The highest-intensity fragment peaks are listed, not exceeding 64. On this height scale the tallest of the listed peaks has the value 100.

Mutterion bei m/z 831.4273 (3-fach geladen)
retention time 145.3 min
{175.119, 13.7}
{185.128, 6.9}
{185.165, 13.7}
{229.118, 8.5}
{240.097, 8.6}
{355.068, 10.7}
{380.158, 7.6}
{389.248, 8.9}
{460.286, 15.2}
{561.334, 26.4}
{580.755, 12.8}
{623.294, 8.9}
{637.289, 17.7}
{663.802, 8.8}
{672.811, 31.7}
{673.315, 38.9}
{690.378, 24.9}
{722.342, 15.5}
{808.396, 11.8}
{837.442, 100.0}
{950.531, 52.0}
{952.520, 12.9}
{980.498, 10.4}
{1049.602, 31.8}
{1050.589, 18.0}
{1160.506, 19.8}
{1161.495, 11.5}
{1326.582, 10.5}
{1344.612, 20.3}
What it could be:
1. EDEDDKTVLDLAVVLFETATLR - 99%
Modifications: none
Calculated mass: 2491.2694 Da
Precursor mass error: -3.7 ppm
Share of listed intensity explained: 80%
Cleavages seen: 11 of 21
Source protein: Endoplasmin (Hsp90b1, G3HQM6)
Residues: 703-724
Organism: Cricetulus griseus
Residues whose order the peaks leave open: E1-D10, T20-L21
Assigned peaks:
ion	m/z
y1	175.119
y3	389.248
y4	460.286
y5	561.334
y6	690.378
y7	837.442
y8	950.531
y9	1049.602
b10	1160.506
b10++	580.755
b11++	637.289
b12	1344.612
b12++	672.811
b13++	722.342
b12-H2O	1326.582
b12-H2O++	663.802
int. LA	185.128
int. LD	229.118
b12++ M+1	673.315

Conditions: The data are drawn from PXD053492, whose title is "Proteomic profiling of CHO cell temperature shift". The sample comes from Cricetulus griseus. The sample: strain: CHO-K1 (monoclonal antibody producing); material: cells; medium: SFM-II; treatment: temperature shift to 31 °C. The proteins were cleaved with trypsin. Mass spectrometer Orbitrap Eclipse, fragmentation HCD.